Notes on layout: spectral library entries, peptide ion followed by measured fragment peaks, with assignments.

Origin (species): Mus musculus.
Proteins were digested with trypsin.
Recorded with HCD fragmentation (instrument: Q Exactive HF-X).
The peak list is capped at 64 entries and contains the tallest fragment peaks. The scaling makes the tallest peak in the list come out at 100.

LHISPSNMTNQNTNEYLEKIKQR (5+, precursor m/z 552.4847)
193.098, 6
197.128, 11
198.088, 10 internal-TN-H2O
199.072, 9
199.109, 6
199.180, 11
201.124, 26 internal-IS
216.098, 28 internal-TN
217.137, 29
243.110, 23 internal-NQ
249.098, 82
251.150, 90 b2
303.179, 27 y2
305.680, 48
340.162, 20
362.183, 76
364.235, 46 b3
431.275, 24 y3
433.258, 20 b4-H2O
451.267, 64 b4
457.793, 34 y7(2+)
475.270, 25
485.284, 20
539.327, 49 y8(2+)
603.851, 35 y9(2+)
612.646, 40
631.357, 100
660.869, 47 y10(2+)
672.453, 28 y5
711.392, 47 y11(2+)
744.437, 79
749.395, 69 b7
759.901, 30 y12-NH3(2+)
768.414, 54 y12(2+)
801.503, 32 y6
823.929, 28 y13-NH3(2+)
832.443, 24 y13(2+)
843.444, 20
857.523, 46
903.465, 15
914.590, 19 y7
931.482, 11 y15-NH3(2+)
939.988, 16 y15(2+)
1002.476, 5
1040.646, 10
1041.630, 4
1077.650, 14 y8
1078.640, 6
1206.678, 4 y9
Conf.: confident, 99%

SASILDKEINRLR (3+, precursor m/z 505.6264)
120.081, 49
129.102, 43
131.081, 100 a2
159.076, 46 b2
175.119, 36 y1
199.180, 40 internal-IL-CO
201.123, 18 internal-SI
216.098, 18
227.175, 20 internal-IL
235.093, 24
246.181, 31
288.202, 20 y2
301.060, 9
311.172, 22
324.144, 14
329.181, 17
341.219, 38
464.787, 42 y7(2+)
474.293, 40
485.283, 15
496.299, 22
522.301, 21 y8(2+)
578.842, 62 y9(2+)
584.379, 28
587.376, 29
635.386, 26 y10(2+)
678.901, 95 y11(2+)
681.427, 82
700.350, 5
714.417, 8 y12(2+)
746.438, 32
760.437, 6
794.510, 8
841.416, 5
877.472, 9
942.460, 16
1079.523, 16
Conf.: confident, 99%

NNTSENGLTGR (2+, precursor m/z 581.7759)
84.045, 23 immonium E-H2O
84.081, 45
86.097, 30 immonium L/I
87.056, 20 a1
88.040, 11
90.095, 8
110.072, 100
129.102, 98
130.086, 28
136.076, 26
147.113, 33
175.119, 39 y1
212.067, 25 b2-NH3
215.165, 29
229.093, 45 b2
232.141, 13 y2
249.097, 13
272.134, 13
301.129, 20
304.685, 11
333.187, 15 y3
354.200, 12
373.182, 21
417.219, 7
458.728, 6 y9-H2O(2+)
459.230, 10
464.741, 8
473.254, 56
559.277, 29
572.784, 36
608.296, 9
611.310, 7
617.335, 30 y6
677.340, 8
679.399, 9
695.328, 16
707.395, 28
746.374, 27 y7
789.395, 30
792.389, 25
808.383, 6
816.400, 6
833.411, 57 y8
916.448, 7 y9-H2O
930.489, 9
934.457, 35 y9
935.443, 9
936.426, 8
1033.494, 10
Conf.: confident, 99%

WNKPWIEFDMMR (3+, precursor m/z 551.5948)
120.081, 100 immonium F
129.102, 30
136.076, 23
159.092, 39 immonium W
170.060, 29
175.119, 27 y1
201.124, 13
233.165, 66
235.109, 6
261.160, 26
284.140, 11
294.182, 7
300.293, 4
326.171, 15
332.197, 4
334.172, 6
347.228, 4
356.193, 4
412.194, 10 b3-NH3
427.228, 9
437.199, 17 y3
479.296, 5
498.268, 12
553.221, 5
560.344, 14
612.418, 4
615.349, 8
644.347, 6
662.322, 4
695.329, 6 b5-NH3
699.298, 22 y5
715.382, 6
716.418, 7
729.488, 4
773.453, 22
777.412, 3
810.324, 5 y6-H2O
828.334, 28 y6
844.490, 60
927.408, 4
929.512, 5
941.419, 7 y7
957.568, 4
1057.615, 3
1127.484, 3 y8
1128.496, 3 y8+i
1224.573, 11 y9
1225.559, 8
Conf.: confident, 99%